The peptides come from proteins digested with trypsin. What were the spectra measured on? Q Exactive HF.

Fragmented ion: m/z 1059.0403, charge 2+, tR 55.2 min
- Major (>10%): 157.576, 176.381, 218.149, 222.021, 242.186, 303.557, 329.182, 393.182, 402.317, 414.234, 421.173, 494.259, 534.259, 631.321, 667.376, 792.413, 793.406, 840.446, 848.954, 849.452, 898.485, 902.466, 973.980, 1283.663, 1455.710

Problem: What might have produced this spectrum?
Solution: AVC[+47.9847]VLKGDGPVQGTIHFEAK, 90%

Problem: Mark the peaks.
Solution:
218.15 → y2
494.26 → y4
631.32 → y5
902.47 → y8
1283.66 → y12
1455.71 → y14
792.41 → y15^2+
848.95 → y16^2+
898.49 → y17^2+
973.98 → y18^2+
421.17 → b4
534.26 → b5
329.18 → y3-H2O
840.45 → y16-NH3^2+
393.18 → a4
242.19 → internal-LK
414.23 → internal-LKGD
849.45 → y16^2+ isotope

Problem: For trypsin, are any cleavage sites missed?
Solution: Number missed: 1, directly after K6.

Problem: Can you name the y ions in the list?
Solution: y2, y4, y5, y8, y12, y14, y15, y16, y17 and y18.

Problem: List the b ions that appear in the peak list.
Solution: b4 and b5.

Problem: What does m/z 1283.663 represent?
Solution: m/z 1283.663: y12, the last 12 residues (GPVQGTIHFEAK), charge 1+.